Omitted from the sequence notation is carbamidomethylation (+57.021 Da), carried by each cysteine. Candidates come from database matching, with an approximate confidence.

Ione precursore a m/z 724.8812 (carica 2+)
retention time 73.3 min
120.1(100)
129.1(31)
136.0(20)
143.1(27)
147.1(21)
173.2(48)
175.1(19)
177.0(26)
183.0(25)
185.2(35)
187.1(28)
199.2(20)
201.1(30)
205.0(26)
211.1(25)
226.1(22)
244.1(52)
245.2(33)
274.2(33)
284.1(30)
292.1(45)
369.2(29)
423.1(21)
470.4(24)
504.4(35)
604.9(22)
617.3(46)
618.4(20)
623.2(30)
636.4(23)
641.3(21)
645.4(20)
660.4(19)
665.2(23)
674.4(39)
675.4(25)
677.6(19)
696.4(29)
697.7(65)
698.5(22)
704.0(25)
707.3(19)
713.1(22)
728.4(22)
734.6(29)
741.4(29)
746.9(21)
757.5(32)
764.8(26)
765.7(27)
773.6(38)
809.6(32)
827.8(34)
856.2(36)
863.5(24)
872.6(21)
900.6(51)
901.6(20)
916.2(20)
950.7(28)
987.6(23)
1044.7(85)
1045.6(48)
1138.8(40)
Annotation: 147.1: y1+ +K | 284.1: y2+ +H | 504.4: y4+ +YG | 674.4: y6+ +AV | 773.6: y7+ +V | 872.6: y8+ +V | 987.6: y9+ +D | 1044.7: y10+ +G | 623.2: y12++ +SI | 696.4: y13++ +F | 205.0: b2+ +GF | 292.1: b3+ +S | 129.1: y1-H2O+ | 187.1: b2-H2O+ | 274.2: b3-H2O+ | 757.5: b8-H2O+ | 177.0: a2+ | 120.1: Imm-F | 136.0: Imm-Y | 1045.6: y10+ iso1
Rank 1: GFSIGDVVAVYGHK - 99%
Modifications: none | Formula: C67H101N17O19 | Monoisotopic mass: 1447.7460 Da | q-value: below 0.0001 | Observed mass: 1447.748 Da | Order taken from the database: A9-V10, Y11-G12

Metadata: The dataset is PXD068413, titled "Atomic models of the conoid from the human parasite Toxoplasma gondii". Organism: Toxoplasma gondii. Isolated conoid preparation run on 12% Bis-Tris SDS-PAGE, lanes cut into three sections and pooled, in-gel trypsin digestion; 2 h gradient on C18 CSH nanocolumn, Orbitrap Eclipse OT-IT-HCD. Enzymatic digestion was performed using trypsin. Mass spectrometer used: Orbitrap Eclipse. Expect fragment mass errors of up to 0.5 m/z.